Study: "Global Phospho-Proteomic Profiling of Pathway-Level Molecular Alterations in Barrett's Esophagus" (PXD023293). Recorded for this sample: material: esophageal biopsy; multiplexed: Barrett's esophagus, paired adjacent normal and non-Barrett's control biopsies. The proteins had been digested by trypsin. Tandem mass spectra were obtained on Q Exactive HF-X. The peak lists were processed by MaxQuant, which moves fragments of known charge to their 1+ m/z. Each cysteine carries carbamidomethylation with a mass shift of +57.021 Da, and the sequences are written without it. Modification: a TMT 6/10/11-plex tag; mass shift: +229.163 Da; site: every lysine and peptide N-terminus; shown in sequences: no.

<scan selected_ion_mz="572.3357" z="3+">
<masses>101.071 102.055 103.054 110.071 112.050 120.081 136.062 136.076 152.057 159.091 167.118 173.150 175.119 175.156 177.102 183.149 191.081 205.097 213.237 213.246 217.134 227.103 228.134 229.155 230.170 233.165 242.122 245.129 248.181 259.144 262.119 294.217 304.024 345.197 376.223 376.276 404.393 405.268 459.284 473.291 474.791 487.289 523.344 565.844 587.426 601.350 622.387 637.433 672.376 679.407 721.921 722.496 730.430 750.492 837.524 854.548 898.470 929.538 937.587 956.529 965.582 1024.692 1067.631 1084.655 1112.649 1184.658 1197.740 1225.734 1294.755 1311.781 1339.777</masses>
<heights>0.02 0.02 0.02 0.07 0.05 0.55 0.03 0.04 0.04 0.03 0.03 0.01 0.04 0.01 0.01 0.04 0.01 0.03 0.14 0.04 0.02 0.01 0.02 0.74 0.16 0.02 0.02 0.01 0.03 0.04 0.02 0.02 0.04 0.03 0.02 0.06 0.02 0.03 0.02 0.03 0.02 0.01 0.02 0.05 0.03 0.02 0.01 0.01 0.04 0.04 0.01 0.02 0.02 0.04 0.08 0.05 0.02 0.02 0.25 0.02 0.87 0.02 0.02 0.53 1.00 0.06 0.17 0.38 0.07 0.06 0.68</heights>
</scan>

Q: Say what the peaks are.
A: 229.155 y2 +PI, 376.223 y3 +F, 587.426 b1 +K, 294.217 b1++, 750.492 b2 +Y, 837.524 b3 +S, 965.582 b4 +Q, 1112.649 b5 +F, 1225.734 b6 +I, 1339.777 b7 +N, 722.496 a2, 937.587 a4, 1084.655 a5, 1197.740 a6, 1311.781 a7, 217.134 int FP-CO, 228.134 int IN, 245.129 int FP, 262.119 int NF, 101.071 Q immonium, 120.081 F immonium, 136.076 Y immonium, 230.170 tag ion

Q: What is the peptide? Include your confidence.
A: KYSQFINFPI
Estimated confidence: 99%

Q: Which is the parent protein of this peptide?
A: Endoplasmin (HSP90B1, P14625), residues 270 to 279.

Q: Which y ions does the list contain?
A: y2 and y3.

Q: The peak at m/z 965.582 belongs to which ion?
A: m/z 965.582 is b4: the first 4 residues (KYSQ), charge 1+.

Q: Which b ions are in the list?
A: b1, b2, b3, b4, b5, b6 and b7.